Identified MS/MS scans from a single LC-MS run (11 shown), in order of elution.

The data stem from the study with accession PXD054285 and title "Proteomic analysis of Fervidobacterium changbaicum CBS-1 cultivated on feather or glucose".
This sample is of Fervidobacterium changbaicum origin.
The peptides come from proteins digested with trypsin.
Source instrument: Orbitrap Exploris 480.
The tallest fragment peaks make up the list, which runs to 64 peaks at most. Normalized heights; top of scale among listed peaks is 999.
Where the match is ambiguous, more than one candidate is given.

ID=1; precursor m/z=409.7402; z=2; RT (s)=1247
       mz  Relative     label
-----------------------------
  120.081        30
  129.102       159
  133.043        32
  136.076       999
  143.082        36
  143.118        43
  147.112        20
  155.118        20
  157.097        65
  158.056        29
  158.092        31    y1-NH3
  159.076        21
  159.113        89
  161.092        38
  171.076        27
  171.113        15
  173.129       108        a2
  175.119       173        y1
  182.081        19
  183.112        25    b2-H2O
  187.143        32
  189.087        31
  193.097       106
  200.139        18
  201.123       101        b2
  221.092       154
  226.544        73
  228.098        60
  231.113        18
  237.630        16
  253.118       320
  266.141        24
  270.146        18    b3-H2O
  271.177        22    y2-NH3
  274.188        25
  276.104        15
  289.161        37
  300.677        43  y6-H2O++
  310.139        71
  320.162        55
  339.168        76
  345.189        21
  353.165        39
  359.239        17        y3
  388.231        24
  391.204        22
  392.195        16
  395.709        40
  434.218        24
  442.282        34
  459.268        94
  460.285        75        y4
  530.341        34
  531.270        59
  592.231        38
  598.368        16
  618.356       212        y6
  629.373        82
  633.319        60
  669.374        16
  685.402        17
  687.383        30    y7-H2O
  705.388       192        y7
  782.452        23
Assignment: LSSATAIR [high, 99%]
Calculated monoisotopic mass: 817.4658 Da
Share of listed intensity explained: 23%
Cleavages seen: 5 of 7
Precursor neutral mass: 817.466 Da

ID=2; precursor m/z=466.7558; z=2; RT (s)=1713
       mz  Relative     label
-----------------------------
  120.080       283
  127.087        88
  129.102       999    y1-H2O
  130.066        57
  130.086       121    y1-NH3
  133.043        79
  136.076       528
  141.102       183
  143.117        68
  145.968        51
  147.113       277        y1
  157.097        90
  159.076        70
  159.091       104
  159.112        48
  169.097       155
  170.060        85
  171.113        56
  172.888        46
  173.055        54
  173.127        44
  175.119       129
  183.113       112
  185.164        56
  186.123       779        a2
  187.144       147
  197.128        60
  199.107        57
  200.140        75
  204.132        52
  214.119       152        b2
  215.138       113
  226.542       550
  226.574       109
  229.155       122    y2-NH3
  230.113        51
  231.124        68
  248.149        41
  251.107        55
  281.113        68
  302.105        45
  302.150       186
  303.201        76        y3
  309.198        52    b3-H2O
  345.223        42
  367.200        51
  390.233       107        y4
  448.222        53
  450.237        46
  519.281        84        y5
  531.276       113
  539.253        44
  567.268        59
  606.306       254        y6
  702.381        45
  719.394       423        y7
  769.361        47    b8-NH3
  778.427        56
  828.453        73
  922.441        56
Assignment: NVLSESGVK [high, 99%]
Calculated monoisotopic mass: 931.4975 Da
Share of listed intensity explained: 43%
Cleavages seen: 6 of 8
Precursor neutral mass: 931.497 Da

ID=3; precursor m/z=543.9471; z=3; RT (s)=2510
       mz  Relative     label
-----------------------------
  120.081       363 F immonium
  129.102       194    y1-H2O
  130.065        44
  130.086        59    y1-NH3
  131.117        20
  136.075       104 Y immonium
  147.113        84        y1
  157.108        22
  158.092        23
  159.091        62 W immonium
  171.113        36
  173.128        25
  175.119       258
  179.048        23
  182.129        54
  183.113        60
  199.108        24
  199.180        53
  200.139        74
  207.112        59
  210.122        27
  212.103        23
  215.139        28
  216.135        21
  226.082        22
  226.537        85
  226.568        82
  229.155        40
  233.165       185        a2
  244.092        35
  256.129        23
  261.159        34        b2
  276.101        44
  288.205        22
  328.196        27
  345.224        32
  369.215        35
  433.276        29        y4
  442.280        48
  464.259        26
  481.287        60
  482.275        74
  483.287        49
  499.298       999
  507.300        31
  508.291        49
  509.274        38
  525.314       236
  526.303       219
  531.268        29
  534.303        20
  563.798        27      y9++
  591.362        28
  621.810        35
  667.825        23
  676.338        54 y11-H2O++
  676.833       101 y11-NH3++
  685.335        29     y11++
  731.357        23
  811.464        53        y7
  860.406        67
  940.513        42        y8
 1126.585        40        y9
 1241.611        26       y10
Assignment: FLQDWESYKASKK [high, 99%]
Calculated monoisotopic mass: 1628.8199 Da
Share of listed intensity explained: 31%
Cleavages seen: 7 of 12
Precursor neutral mass: 1628.819 Da

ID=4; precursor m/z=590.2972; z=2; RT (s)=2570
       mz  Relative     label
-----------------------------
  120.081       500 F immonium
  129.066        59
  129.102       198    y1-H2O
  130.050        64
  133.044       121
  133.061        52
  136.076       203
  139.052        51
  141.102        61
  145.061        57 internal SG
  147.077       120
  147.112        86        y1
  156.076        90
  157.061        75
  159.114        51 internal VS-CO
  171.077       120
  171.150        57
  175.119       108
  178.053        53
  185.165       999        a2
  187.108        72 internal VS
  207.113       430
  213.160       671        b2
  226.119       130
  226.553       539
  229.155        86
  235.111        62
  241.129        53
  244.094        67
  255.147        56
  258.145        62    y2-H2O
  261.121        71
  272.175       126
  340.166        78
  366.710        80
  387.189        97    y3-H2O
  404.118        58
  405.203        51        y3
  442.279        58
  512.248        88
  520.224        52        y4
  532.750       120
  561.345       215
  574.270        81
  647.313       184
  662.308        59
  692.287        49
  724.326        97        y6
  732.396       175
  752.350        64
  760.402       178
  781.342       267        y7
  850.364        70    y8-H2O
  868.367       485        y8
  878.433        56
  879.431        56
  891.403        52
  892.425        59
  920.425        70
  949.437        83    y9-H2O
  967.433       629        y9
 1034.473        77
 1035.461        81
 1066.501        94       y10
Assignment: IVVSGGFDEEK [high, 99%]
Calculated monoisotopic mass: 1178.5819 Da
Share of listed intensity explained: 49%
Cleavages seen: 8 of 10
Precursor neutral mass: 1178.580 Da

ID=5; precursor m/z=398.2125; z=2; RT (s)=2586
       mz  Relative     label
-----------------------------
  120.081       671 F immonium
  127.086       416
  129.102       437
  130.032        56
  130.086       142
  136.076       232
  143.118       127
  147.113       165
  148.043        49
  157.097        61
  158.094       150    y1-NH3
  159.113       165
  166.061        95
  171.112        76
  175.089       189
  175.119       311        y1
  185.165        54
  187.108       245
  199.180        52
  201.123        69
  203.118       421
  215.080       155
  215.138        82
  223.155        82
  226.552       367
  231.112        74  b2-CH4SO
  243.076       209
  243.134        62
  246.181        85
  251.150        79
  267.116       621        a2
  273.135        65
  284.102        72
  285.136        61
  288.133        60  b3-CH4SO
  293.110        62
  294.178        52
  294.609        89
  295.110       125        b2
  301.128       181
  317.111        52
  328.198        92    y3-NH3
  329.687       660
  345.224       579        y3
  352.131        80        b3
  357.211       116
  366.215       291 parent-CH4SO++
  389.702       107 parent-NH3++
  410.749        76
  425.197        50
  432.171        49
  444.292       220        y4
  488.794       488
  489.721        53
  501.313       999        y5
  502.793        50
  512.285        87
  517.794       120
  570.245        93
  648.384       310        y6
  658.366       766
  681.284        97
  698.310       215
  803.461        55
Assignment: M(+15.99)FGVGIR [high, 99%]
Calculated monoisotopic mass: 794.4109 Da
Share of listed intensity explained: 38%
Cleavages seen: 5 of 6
Precursor neutral mass: 794.410 Da

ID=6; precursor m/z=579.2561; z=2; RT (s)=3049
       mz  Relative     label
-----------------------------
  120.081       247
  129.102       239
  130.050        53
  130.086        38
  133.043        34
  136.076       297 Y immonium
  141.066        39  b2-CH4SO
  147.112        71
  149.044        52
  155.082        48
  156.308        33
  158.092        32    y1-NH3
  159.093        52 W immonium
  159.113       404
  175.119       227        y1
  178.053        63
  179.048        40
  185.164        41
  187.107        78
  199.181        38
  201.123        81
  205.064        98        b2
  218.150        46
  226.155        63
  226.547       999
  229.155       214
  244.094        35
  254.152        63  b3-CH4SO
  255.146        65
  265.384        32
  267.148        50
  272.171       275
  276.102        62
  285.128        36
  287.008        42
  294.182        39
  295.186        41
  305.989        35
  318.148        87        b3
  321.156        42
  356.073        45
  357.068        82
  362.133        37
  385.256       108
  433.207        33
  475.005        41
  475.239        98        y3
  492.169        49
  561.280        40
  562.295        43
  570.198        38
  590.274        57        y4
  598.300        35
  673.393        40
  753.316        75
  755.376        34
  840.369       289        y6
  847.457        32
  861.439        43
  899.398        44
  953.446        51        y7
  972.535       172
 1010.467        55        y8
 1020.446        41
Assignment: M(+15.99)GISYDWNR [high, 99%]
Calculated monoisotopic mass: 1156.4971 Da
Share of listed intensity explained: 24%
Cleavages seen: 6 of 8
Precursor neutral mass: 1156.498 Da

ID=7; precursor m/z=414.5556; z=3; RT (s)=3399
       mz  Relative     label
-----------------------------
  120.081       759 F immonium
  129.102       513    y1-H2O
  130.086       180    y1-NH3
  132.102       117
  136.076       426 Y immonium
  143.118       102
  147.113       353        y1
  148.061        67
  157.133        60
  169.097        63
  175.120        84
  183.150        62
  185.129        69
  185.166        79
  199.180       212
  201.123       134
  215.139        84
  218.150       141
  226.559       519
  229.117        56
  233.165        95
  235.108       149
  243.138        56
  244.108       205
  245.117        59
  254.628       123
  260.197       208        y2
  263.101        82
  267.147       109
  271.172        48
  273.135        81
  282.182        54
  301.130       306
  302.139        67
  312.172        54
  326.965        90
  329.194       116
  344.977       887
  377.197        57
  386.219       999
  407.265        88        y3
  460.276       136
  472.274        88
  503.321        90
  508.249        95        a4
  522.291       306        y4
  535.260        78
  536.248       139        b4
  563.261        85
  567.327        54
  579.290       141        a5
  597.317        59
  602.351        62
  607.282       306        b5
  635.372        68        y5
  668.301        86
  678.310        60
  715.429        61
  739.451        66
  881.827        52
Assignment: YRDTAIDFLK [high, 99%]
Calculated monoisotopic mass: 1240.6452 Da
Share of listed intensity explained: 36%
Cleavages seen: 6 of 9
Precursor neutral mass: 1240.645 Da

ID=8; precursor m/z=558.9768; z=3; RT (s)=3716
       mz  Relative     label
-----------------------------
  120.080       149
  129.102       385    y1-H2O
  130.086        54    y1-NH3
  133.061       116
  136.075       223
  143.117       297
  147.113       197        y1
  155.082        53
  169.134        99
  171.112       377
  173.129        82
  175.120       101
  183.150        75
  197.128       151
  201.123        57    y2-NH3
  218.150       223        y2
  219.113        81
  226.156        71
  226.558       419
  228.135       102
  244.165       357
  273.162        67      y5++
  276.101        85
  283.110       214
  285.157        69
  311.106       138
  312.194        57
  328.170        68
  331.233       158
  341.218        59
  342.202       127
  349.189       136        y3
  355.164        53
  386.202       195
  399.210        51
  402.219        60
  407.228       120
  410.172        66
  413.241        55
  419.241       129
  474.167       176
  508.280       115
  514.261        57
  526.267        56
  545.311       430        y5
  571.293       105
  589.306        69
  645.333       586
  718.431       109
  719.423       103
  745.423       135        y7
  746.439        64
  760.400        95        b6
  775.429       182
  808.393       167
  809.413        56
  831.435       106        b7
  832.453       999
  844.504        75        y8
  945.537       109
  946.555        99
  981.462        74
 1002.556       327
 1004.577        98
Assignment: IKEIM(+15.99)EAVSIPVMAK [high, 99%]
Calculated monoisotopic mass: 1673.9096 Da
Share of listed intensity explained: 20%
Cleavages seen: 7 of 14
Precursor neutral mass: 1673.909 Da
Probable second peptide in the scan: LGIGGPITYPK/2 at m/z 558.33, with 171.112 is b2 | 244.165 is y2 | 341.218 is b4 | 407.228 is y3 | 508.280 is y4 | 775.429 is y7 | 832.453 is y8 | 945.537 is y9 | 1002.556 is y10

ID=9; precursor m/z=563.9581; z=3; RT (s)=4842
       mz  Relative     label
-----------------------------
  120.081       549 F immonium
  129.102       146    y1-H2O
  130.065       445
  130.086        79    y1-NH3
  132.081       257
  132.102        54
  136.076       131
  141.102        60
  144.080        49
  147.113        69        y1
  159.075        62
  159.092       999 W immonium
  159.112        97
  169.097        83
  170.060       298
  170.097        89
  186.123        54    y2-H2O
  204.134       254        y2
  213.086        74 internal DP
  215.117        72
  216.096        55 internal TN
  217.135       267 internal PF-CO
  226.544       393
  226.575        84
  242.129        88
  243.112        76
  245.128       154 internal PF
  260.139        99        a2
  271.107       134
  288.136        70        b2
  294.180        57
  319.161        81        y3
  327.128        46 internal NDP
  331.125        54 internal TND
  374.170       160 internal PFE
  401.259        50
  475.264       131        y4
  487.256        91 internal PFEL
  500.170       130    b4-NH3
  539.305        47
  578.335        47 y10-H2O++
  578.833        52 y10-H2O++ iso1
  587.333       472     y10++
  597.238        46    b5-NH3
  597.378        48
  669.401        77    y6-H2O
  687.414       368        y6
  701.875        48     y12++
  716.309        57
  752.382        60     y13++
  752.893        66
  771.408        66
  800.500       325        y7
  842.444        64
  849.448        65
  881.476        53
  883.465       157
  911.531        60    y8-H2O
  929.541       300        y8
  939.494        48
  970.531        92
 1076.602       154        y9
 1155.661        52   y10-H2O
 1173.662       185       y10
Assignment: WTNDPFELVIRDGK [high, 99%]
Calculated monoisotopic mass: 1688.8522 Da
Share of listed intensity explained: 63%
Cleavages seen: 11 of 13
Precursor neutral mass: 1688.852 Da

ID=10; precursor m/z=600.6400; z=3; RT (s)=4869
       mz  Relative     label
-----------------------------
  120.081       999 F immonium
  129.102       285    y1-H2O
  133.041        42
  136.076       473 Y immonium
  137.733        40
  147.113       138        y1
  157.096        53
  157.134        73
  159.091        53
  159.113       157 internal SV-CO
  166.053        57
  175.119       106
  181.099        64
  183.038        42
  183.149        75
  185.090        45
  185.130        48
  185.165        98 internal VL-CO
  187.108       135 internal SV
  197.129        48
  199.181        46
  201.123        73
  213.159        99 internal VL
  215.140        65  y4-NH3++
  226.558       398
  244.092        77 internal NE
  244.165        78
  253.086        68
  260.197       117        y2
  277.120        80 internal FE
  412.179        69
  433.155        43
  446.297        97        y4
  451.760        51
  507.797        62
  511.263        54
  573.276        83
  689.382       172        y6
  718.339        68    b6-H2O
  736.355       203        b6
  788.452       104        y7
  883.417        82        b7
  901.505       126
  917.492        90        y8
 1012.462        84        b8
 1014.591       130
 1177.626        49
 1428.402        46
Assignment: DKLTDYFEVNESVLK [high, 99%]
Calculated monoisotopic mass: 1798.8989 Da
Share of listed intensity explained: 63%
Cleavages seen: 7 of 14
Precursor neutral mass: 1798.898 Da

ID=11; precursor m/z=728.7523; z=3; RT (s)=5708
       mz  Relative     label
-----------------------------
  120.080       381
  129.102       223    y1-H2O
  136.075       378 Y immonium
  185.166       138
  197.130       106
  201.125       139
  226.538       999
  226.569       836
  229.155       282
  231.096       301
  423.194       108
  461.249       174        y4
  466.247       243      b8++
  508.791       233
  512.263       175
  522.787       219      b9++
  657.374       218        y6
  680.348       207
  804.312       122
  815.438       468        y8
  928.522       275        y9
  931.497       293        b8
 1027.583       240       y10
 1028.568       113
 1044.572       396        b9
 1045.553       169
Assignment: IPSLKDYNIIVIGTPVWAGK [fairly high, 90%]
Calculated monoisotopic mass: 2183.2354 Da
Share of listed intensity explained: 42%
Cleavages seen: 7 of 19
Precursor neutral mass: 2183.235 Da